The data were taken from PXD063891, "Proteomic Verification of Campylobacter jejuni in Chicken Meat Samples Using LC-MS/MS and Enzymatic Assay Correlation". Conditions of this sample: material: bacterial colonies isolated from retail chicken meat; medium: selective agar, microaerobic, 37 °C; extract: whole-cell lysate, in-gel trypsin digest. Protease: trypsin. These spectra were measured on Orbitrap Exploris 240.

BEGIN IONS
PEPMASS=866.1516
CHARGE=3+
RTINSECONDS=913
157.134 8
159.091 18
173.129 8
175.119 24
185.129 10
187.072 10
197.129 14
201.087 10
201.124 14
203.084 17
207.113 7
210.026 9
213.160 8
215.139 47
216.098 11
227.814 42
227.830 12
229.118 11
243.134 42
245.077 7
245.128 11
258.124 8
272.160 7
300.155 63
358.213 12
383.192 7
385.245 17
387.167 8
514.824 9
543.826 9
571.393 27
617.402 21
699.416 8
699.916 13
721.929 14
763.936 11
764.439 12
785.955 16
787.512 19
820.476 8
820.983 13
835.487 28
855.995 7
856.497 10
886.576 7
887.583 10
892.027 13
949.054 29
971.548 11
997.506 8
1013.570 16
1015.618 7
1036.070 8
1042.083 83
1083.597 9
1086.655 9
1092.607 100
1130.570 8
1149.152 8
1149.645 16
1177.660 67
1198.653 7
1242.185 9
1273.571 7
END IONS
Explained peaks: y1 (175.119); y5 (571.393); y9 (1086.655); y9++ (543.826); y13++ (785.955); y14++ (835.487); y15++ (892.027); y16++ (949.054); y17++ (1013.570); y18++ (1042.083); y19++ (1092.607); y20++ (1149.152); y21++ (1177.660); y22++ (1242.185); b2 (243.134); b3 (300.155); y10-NH3 (1198.653); y19-H2O++ (1083.597); a2 (215.139); a3 (272.160); internal AL-CO (157.134); internal AL (185.129); internal EG (187.072); internal VE-CO (201.124); internal LV (213.160); internal VE (229.118); y20++ 13C (1149.645)
Interpretation: LEGLTGENLVELLEMRLDALVLR
Confidence in the match: 99%
Modified residues: none | Chemical formula: C114H198N30O36S | Calculated monoisotopic mass: 2595.4306 Da | Precursor mass error: +0.9 ppm | Matched intensity: 62% | Cleavages seen: 13 of 22 | Precursor neutral mass: 2595.433 Da